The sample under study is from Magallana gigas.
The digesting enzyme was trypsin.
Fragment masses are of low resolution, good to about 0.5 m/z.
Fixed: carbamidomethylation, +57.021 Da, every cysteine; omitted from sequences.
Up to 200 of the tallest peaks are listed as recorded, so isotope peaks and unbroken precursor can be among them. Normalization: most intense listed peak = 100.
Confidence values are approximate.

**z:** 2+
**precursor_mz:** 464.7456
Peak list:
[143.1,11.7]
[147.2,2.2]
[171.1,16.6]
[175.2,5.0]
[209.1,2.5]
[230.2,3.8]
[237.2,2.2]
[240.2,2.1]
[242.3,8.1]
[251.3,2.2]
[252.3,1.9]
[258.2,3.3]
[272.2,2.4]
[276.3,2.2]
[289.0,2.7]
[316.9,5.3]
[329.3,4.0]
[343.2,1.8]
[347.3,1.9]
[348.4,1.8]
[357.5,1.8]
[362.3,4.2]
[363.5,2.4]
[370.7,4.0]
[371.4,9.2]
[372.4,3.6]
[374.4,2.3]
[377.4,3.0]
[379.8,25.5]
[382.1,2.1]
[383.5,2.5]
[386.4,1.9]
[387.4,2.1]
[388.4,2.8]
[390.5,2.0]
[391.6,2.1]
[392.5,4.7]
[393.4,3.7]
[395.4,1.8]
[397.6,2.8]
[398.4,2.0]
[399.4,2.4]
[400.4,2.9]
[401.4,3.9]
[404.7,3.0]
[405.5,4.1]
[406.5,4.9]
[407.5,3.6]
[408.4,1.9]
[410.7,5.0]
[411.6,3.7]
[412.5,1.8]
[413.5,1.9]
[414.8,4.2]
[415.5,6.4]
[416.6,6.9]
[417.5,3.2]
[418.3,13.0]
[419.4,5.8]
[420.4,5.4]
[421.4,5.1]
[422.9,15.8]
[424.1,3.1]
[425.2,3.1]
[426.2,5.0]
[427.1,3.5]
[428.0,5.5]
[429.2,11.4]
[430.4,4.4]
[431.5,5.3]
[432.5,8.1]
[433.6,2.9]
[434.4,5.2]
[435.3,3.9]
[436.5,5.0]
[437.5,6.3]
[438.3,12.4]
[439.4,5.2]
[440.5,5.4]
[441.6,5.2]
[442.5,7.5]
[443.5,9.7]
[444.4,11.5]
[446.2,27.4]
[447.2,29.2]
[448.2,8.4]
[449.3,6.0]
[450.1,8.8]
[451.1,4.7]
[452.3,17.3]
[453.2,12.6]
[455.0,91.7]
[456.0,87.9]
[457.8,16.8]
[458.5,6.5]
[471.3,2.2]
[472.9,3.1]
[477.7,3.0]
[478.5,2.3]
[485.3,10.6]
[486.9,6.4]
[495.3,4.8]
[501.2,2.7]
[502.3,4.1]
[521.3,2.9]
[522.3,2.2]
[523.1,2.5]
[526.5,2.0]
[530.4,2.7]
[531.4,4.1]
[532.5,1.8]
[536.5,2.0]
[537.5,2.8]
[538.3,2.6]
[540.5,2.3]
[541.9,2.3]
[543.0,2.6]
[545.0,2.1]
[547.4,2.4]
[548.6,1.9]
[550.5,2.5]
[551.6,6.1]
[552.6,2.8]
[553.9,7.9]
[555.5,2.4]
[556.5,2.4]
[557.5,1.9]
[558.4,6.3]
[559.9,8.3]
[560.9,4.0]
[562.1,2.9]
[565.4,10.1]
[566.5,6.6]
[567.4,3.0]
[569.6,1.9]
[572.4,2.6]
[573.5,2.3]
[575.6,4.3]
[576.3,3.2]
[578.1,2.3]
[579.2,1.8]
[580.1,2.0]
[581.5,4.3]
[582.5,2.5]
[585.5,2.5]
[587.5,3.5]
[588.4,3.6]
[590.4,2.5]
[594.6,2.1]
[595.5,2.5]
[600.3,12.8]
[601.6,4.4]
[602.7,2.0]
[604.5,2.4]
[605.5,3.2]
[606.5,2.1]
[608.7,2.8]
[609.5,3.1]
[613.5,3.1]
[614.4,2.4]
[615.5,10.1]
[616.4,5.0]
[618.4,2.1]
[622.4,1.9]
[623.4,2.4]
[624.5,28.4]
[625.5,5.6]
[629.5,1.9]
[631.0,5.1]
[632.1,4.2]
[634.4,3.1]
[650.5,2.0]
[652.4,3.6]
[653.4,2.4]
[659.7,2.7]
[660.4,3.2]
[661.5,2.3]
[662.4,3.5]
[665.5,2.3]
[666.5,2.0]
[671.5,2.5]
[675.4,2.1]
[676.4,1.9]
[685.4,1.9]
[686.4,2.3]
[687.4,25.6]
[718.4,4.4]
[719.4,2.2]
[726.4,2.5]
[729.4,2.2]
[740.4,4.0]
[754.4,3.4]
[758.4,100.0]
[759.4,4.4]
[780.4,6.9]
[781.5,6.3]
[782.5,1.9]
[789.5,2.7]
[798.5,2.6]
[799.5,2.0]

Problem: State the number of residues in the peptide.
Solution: It contains 9 residues.

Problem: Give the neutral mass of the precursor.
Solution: 927.477 Da, which is the difference m/z − 1.00728 multiplied by 2.

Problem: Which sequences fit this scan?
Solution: AVASDNPVR, secure

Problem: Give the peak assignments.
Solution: [(143.1, "a2"), (171.1, "b2"), (175.2, "y1"), (242.3, "b3"), (371.4, "y3"), (379.8, "y7++"), (429.2, "y8++"), (444.4, "b5"), (485.3, "y4"), (600.3, "y5"), (687.4, "y6"), (758.4, "y7"), (759.4, "y7 isotope")]

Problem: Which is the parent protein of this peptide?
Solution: Protocadherin Fat 4 (CGI_10011029, K1QB61), residues 6272 to 6280 (shared; other genes: 1).